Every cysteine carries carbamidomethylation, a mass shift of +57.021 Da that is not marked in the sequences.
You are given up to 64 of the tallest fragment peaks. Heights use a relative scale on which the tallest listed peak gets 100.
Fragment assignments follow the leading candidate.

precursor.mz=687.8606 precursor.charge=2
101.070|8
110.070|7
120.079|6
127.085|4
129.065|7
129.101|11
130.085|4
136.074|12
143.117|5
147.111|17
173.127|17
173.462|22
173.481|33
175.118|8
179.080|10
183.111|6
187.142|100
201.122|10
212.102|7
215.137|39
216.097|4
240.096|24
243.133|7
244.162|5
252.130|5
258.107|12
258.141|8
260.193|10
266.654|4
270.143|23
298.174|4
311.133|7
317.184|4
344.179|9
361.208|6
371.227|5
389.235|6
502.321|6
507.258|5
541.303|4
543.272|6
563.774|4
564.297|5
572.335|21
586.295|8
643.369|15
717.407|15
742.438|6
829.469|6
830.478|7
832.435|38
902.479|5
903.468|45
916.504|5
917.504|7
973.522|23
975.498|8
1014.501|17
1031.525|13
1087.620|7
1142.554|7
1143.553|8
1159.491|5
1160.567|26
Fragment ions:
ion	m/z
imm Q	101.070
internal AG	129.065
y1-H2O	129.101
y1-NH3	130.085
y1	147.111
internal VT-CO	173.127
internal VT-H2O	183.111
a2	187.142
internal VT	201.122
b2	215.137
internal EQ-H2O	240.096
internal LE	243.133
internal EQ	258.107
y2	260.193
b3	344.179
y10-H2O²⁺	507.258
b5	543.272
y8	832.435
y9	903.468
y10-NH3	1014.501
y10	1031.525
y11-H2O	1142.554
y11-H2O isotope	1143.553
y11	1160.567
Putative IDs:
  TLEQAAGEDVTLK (0.99)
Chemical formula: C58H99N15O23
Calculated mass: 1373.7038 Da
Mass error: +2.1 ppm
Explained intensity: 56%
Bonds covered: 6 of 12
Taxon: Labeo rohita
Precursor neutral mass: 1373.707 Da
Residues the ladder does not order: T1-L2, A6-T11

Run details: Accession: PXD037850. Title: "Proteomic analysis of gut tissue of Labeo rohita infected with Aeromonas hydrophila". Sample species: Labeo rohita. Sample details: material: intestine tissue; treatment: vehicle (PBS injection); time: 48 hours post infection. Proteins were proteolysed with trypsin. Spectra were acquired by HCD fragmentation; the instrument was Orbitrap Fusion.